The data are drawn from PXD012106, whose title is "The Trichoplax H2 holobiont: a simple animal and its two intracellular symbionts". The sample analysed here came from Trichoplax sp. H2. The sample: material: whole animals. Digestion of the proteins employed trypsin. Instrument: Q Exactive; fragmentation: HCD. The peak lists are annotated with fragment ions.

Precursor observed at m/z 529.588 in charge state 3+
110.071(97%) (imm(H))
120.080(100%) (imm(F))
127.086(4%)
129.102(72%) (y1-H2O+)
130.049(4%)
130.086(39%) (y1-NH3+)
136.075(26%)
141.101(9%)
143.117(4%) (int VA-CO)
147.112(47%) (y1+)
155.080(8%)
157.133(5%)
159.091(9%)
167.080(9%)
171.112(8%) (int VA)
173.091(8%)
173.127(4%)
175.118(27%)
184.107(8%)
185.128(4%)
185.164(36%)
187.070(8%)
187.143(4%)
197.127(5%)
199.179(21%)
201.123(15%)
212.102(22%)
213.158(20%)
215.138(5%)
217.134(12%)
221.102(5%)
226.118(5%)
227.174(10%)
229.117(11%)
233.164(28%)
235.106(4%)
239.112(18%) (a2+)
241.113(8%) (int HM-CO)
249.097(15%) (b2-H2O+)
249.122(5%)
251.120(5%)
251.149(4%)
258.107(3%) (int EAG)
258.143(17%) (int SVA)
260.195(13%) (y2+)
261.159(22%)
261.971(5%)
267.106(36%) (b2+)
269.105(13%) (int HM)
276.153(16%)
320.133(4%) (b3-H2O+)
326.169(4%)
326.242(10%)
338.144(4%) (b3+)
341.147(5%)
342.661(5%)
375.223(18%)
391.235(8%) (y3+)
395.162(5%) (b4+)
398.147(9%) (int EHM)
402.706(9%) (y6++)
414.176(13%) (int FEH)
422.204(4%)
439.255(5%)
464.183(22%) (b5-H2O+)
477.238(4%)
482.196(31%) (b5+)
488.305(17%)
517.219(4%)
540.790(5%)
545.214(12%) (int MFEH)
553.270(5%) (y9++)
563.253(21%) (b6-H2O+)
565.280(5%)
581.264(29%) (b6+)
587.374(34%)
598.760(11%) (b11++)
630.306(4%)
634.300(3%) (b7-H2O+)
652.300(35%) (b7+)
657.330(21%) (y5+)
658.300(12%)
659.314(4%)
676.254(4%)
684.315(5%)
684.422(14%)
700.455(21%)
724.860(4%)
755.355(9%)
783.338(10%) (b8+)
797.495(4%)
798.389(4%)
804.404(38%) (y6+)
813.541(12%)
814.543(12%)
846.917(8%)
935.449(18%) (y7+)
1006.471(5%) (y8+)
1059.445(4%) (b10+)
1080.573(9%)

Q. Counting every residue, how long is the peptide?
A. Peptide length = 14 residues.

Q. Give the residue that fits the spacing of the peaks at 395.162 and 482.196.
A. The residue mass of serine (S) is 87.032, which matches the gap of 87.034.

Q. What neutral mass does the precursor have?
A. 1585.742 Da [(m/z − 1.00728) × 3].

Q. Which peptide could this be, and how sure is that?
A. HEAGSVAMFEHMIK 99%

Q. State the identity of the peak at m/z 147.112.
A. The ion y1+ accounts for m/z 147.112: the last residue (K), charge 1+.

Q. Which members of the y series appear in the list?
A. y1, y2, y3, y5, y6, y7, y8 and y9.